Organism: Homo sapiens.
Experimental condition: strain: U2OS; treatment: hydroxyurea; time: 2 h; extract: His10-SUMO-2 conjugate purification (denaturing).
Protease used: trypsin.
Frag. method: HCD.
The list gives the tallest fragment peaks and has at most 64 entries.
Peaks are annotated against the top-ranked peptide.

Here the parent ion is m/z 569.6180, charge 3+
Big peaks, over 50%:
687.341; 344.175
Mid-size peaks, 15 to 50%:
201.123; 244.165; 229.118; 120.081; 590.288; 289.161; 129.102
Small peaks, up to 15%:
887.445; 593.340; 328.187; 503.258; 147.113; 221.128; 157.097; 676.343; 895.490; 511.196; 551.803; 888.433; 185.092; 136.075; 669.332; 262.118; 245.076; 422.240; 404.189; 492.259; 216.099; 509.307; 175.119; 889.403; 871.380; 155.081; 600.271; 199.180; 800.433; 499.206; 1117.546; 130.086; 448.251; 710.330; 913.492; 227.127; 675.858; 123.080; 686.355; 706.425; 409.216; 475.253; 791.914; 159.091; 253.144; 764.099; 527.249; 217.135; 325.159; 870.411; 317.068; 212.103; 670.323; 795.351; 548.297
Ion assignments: y1+ = 175.12; y2+ = 289.16; y3+ = 404.19; y4+ = 503.26; y5+ = 590.29; y6+ = 687.34; y6++ = 344.18; y7+ = 800.43; y10+ = 1117.55; b2+ = 229.12; b3+ = 328.19; b4+ = 475.25; y6-H2O+ = 669.33; y6-NH3+ = 670.32; b8-NH3+ = 889.40; a2+ = 201.12; internal PS-CO = 157.10; internal PS = 185.09; internal NT = 216.10; internal FN = 262.12; immonium F = 120.08
Possible identities:
1) DLVFNTESLPSVDNR picked at isotope +1: probable
Modifications: none | Chemical formula: C73H116N20O27 | Share of listed intensity explained: 62% | Order not fixed by the main ion series: D1-L2, T6-S8